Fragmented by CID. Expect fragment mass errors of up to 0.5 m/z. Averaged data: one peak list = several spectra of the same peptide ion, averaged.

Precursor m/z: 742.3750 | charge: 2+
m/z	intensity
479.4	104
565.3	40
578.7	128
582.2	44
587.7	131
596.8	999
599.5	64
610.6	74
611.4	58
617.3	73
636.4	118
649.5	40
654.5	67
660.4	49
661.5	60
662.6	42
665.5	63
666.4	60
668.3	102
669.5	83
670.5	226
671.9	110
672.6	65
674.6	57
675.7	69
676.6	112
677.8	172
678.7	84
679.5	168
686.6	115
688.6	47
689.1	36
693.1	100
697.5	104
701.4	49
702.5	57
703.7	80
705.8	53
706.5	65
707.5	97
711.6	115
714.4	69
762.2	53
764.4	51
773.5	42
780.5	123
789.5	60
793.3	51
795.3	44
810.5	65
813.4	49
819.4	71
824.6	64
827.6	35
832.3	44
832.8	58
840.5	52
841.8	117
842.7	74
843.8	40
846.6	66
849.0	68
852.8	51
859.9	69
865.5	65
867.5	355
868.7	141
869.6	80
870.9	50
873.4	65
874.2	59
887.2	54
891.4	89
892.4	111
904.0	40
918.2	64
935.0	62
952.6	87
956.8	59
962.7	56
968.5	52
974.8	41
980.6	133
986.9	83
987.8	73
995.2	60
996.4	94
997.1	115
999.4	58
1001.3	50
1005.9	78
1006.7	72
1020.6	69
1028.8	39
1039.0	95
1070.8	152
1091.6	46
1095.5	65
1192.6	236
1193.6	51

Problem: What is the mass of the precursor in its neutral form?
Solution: 1482.735 Da, where the mass equals 2 times (m/z − 1.00728).

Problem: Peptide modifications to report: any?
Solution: Nope.

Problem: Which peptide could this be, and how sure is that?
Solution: SGFPDLSTTVFGQK
Est. probability: 0.99
Competing matches: none close

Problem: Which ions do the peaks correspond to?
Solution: 596.8 y11²⁺, 867.5 y8, 1192.6 y11, 670.5 y12²⁺, 679.5 y6, 980.6 y9, 780.5 y7, 479.4 y4, 617.3 b6, 1193.6 y11 M+1